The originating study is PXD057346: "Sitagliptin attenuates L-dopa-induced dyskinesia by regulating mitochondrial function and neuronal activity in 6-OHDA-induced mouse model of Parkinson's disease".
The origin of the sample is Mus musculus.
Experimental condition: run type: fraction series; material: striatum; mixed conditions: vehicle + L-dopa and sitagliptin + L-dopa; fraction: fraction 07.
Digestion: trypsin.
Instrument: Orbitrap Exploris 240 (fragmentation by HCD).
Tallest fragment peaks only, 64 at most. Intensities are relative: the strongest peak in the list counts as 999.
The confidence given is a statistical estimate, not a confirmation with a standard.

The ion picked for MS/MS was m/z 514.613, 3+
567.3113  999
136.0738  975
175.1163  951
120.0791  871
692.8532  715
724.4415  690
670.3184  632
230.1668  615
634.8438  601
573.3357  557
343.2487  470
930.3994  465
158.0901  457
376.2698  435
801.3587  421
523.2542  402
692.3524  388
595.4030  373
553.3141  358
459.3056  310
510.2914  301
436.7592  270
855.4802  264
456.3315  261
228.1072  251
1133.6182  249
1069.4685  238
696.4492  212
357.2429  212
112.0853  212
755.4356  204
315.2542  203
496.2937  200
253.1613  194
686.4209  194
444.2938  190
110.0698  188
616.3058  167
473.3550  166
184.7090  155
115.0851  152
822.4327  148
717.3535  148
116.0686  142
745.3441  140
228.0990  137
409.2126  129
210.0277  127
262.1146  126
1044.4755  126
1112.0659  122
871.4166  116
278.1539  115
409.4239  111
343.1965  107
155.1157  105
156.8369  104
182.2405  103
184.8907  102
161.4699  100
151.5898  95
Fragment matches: Imm-R-NH3 at 112.0853 | Imm-F at 120.0791 | Imm-Y at 136.0738 | y1-NH3 at 158.0901 | y1 at 175.1163 | cleaved tag at 230.1668 | int FN at 262.1146 | a1 at 315.2542 | b1 at 343.2487 | y3 at 409.2126 | b5^2 at 436.7592 | b2 at 456.3315 | b6^2 at 510.2914 | y4 at 523.2542 | b7^2 at 567.3113 | b3-NH3 at 595.4030 | y5 at 670.3184 | b4-NH3 at 724.4415 | y6 at 801.3587 | b5-NH3 at 855.4802 | y7 at 930.3994 | y8-NH3 at 1069.4685 | b7 at 1133.6182
Best hit: [+229.1629]-LIREMFNYAR - 0.99
Molecular formula: C67[13C]4H113N18[15N]O17S | Monoisotopic mass: 1540.8387 Da | Bonds covered: 8 of 9 | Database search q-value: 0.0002 | Species: Mus musculus | Measured neutral mass: 1540.817 Da